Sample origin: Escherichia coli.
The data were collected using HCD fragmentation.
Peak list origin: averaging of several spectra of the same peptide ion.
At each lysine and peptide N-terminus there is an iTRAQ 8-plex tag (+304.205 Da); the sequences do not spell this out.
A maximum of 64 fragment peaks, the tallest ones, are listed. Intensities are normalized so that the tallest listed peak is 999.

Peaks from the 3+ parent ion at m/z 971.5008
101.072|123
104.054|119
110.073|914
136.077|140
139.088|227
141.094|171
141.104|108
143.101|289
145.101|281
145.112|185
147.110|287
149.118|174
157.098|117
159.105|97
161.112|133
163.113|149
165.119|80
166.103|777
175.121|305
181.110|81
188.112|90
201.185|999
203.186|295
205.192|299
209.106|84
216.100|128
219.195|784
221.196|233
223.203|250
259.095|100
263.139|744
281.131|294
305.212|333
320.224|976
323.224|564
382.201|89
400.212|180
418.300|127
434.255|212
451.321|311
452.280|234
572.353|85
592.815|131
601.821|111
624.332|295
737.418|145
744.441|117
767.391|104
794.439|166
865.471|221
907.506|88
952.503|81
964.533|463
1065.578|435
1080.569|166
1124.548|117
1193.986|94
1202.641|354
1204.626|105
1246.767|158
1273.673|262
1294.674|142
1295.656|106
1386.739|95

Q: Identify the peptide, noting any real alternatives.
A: FGDLGASQVDMTLAHTGYTAGQVLR
ID confidence: high, 99%
Alternatives: none

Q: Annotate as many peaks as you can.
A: 175.121 is y1; 572.353 is y5; 744.441 is y7; 907.506 is y8; 964.533 is y9; 1065.578 is y10; 1202.641 is y11; 601.821 is y11++; 1273.673 is y12; 1386.739 is y13; 452.280 is b1; 624.332 is b3; 737.418 is b4; 794.439 is b5; 865.471 is b6; 952.503 is b7; 1080.569 is b8; 1294.674 is b10; 592.815 is y11-H2O++; 216.100 is internal GAS; 101.072 is immonium Q; 104.054 is immonium M; 110.073 is immonium H; 136.077 is immonium Y; 305.212 is tag ion; 1295.656 is b10 iso1

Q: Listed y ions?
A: y1, y5, y7, y8, y9, y10, y11, y12 and y13.